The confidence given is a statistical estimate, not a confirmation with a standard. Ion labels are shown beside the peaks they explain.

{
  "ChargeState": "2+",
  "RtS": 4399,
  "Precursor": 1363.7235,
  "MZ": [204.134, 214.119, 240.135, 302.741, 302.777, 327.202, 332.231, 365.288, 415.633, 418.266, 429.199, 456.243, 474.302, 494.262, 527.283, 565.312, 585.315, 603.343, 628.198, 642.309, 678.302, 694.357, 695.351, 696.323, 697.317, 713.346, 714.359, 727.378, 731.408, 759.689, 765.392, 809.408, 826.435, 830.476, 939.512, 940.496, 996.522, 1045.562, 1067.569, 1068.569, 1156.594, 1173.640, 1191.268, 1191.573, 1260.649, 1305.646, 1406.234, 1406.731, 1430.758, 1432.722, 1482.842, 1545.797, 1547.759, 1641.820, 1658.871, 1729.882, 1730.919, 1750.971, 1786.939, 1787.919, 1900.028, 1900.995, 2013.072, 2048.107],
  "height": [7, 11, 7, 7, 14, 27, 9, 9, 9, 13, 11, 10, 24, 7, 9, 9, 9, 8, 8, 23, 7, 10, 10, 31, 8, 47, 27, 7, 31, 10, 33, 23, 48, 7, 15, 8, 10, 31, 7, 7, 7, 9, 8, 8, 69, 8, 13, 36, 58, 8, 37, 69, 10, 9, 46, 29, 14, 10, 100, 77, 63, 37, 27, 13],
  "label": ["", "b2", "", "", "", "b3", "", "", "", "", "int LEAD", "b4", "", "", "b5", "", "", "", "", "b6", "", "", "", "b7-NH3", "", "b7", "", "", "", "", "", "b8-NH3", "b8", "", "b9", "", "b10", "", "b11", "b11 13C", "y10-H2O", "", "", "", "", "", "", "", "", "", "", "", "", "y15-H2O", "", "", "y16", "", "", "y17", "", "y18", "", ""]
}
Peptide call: NVLEADALLGAIDGISQSQVQEAAK(cm)K - unlikely

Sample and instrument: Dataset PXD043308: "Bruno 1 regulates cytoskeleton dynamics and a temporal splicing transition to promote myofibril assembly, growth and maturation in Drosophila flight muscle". Derived from Drosophila melanogaster. Recorded for this sample: material: flight muscle. The digest was prepared with trypsin. Peptides were fragmented with HCD and the spectra were recorded on Q Exactive HF.